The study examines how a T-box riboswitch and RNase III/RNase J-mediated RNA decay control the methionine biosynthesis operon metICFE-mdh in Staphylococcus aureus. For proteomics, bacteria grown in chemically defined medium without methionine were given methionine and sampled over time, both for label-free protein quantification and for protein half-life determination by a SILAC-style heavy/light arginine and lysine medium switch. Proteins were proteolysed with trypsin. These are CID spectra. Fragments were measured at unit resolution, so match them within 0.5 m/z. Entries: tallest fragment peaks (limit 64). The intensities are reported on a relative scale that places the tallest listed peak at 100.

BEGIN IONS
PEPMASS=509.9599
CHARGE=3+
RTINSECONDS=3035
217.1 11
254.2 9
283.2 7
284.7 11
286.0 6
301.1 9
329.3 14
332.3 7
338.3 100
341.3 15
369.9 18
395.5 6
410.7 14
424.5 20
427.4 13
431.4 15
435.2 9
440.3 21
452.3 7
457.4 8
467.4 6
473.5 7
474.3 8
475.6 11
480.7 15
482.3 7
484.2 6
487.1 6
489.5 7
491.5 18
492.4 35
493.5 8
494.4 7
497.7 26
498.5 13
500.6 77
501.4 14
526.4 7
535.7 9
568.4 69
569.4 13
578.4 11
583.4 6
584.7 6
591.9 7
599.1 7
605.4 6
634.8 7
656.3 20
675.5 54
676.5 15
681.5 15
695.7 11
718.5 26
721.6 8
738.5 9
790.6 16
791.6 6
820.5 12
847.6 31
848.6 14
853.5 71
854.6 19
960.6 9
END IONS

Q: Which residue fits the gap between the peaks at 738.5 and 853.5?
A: The residue matching the gap of 115.0 is aspartate (D), residue mass 115.0.

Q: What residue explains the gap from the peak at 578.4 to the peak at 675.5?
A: They sit 97.1 apart, and that matches proline (P) (residue mass 97.1).

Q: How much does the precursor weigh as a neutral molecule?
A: Evaluating 3 × (m/z − 1.00728) gives 1526.858 Da.

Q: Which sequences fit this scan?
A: RPSVQIGDPFVGKK
Certainty: 0.99

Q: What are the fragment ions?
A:
ion	m/z
b2	254.2
b5^2	284.7
y3	332.3
y6^2	338.3
b3 or b6^2	341.3
b7^2	369.9
y8^2	424.5
b8^2	427.4
y4	431.4
b4	440.3
y9^2	480.7
b5	568.4
b5+i	569.4
y5	578.4
b11^2	599.1
y6	675.5
y6+i	676.5
b6	681.5
b7	738.5
y7	790.6
y7+i	791.6
y8	847.6
y8+i	848.6
b8	853.5
b8+i	854.6
y9	960.6

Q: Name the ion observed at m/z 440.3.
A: For m/z 440.3, the assignment is b4: the first 4 residues (RPSV), charge 1+.

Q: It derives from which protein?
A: Phosphoribosylformylglycinamidine synthase subunit PurL (purL, A6QFS7), residues 241 to 254.

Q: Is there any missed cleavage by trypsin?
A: The missed-cleavage count is 1, with no cut after K13.